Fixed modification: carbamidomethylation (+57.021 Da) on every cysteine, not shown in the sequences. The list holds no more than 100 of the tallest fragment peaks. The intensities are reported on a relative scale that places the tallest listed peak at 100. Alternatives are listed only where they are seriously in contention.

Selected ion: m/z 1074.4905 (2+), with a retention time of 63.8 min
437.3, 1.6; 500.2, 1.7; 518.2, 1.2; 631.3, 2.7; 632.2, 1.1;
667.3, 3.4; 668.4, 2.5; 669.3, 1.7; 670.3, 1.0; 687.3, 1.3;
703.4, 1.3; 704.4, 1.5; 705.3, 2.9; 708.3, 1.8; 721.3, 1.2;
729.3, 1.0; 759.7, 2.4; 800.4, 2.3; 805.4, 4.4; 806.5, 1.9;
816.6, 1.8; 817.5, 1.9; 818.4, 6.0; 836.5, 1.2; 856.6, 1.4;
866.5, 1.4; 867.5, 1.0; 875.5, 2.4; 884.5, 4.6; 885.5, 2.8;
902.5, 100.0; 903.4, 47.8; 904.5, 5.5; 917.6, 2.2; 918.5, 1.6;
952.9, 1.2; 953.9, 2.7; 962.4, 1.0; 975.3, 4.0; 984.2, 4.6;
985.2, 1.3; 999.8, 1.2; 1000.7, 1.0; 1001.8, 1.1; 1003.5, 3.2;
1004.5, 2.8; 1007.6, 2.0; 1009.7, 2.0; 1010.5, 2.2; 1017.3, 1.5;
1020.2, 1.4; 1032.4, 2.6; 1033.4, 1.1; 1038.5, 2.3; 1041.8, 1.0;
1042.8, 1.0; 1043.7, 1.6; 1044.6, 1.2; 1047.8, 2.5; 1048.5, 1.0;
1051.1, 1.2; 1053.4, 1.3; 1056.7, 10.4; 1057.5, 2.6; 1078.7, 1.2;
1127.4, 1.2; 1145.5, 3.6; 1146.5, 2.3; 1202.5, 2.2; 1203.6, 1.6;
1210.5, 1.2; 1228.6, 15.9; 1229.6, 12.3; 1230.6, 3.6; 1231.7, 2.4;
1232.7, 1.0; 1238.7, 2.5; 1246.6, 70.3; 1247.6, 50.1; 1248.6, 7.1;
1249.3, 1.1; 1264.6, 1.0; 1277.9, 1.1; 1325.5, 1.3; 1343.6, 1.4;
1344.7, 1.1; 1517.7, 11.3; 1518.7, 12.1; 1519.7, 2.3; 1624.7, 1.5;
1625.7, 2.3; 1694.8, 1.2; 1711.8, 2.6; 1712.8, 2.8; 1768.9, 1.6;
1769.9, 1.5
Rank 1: ELCDIPRCTTPPPSSGPTY [0.99]
Formula: C91H142N24O32S2
Precursor neutral mass: 2146.966 Da
Stretches of unproven order: E1-I5, P6-T9, P12-S15, G16-Y19
Explained peaks: {"902.5": "y9", "1246.6": "b10", "1247.6": "b10 isotope", "903.4": "y9 isotope", "1228.6": "b10-H2O", "1518.7": "y14 isotope", "1517.7": "y14", "805.4": "y8", "1145.5": "b9", "1003.5": "y10", "1712.8": "b15 isotope", "631.3": "b5", "1711.8": "b15", "1146.5": "b9 isotope", "806.5": "y8 isotope", "632.2": "b5 isotope"}

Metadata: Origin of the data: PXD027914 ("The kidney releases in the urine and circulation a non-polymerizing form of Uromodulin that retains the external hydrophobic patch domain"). The sample material stems from Homo sapiens. Conditions of this sample: method: Orbitrap Fusion Lumos, chymotrypsin digest, CID. The digesting enzyme was chymotrypsin. Fragmentation was carried out by CID. Expect fragment mass errors of up to 0.5 m/z.